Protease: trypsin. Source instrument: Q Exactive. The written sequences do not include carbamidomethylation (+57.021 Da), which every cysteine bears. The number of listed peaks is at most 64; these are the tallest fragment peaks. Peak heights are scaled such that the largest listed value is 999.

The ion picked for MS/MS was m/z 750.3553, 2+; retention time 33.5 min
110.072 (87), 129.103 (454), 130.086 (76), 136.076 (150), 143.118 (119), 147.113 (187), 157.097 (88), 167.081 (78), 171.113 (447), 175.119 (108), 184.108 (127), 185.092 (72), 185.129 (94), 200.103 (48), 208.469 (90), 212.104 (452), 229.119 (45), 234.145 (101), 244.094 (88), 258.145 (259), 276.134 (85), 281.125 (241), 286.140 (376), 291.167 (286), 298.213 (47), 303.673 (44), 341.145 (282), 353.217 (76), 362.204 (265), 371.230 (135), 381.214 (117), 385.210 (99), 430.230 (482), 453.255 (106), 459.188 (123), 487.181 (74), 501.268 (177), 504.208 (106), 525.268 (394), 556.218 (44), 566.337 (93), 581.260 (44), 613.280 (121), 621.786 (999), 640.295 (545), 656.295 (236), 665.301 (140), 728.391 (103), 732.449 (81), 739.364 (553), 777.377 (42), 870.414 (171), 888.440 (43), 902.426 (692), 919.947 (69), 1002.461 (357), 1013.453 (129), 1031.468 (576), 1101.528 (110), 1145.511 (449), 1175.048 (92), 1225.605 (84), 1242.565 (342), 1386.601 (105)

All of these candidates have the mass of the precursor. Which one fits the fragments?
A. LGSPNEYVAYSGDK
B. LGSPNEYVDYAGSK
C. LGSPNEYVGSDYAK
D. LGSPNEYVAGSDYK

Option B.

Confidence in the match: confident
Annotation: 129.103 y1-18; 130.086 y1-17; 136.076 immonium Y; 143.118 a2; 147.113 y1; 157.097 int SP-28; 167.081 int SP-18; 171.113 b2; 184.108 int PN-28; 185.092 int SP; 212.104 int PN; 234.145 y2; 244.094 int NE; 258.145 b3; 291.167 y3; 341.145 int PNE; 362.204 y4; 504.208 int PNEY; 525.268 y5; 581.260 b6-17; 621.786 y11^2+; 640.295 y6; 656.295 y12-18^2+; 665.301 y12^2+; 739.364 y7; 902.426 y8; 1013.453 y9-18; 1031.468 y9; 1145.511 y10; 1242.565 y11